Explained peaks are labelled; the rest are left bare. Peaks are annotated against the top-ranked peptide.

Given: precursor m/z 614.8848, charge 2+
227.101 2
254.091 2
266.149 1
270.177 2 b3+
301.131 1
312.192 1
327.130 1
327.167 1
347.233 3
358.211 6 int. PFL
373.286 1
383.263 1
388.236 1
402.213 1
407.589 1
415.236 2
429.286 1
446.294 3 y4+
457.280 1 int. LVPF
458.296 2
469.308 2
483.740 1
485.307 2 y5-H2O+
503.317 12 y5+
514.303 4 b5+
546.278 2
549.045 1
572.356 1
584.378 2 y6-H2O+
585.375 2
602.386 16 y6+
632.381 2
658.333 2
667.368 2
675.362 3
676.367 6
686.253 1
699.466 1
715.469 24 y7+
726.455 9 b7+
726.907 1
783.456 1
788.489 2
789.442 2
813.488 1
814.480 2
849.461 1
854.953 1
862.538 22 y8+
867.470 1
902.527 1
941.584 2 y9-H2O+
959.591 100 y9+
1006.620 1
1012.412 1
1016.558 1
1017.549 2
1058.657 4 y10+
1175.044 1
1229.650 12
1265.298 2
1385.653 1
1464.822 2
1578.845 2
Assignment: GLVPFLVGVLSK, 99%
PTMs: none
Theoretical neutral mass: 1227.7591 Da
Precursor error: -3.3 ppm
Matched intensity: 70%
Protein match: Importin subunit alpha-1 (Kpna2, P52293)
Position in protein: 377-388
Organism: Mus musculus
Measured neutral mass: 1227.755 Da
Termini: one end was not made by the enzyme
Stretches of unproven order: G1-L2, V9-K12

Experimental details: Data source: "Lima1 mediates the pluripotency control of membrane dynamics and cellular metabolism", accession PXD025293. Derived from Mus musculus. Conditions of this sample: treatment: proximity-dependent biotinylation of Lima1 interactors; extract: anti-biotin antibody enrichment of biotinylated peptides. The proteins underwent trypsin digestion. Spectra from timsTOF Pro. The software merged each recognised isotope cluster into one peak at charge 1.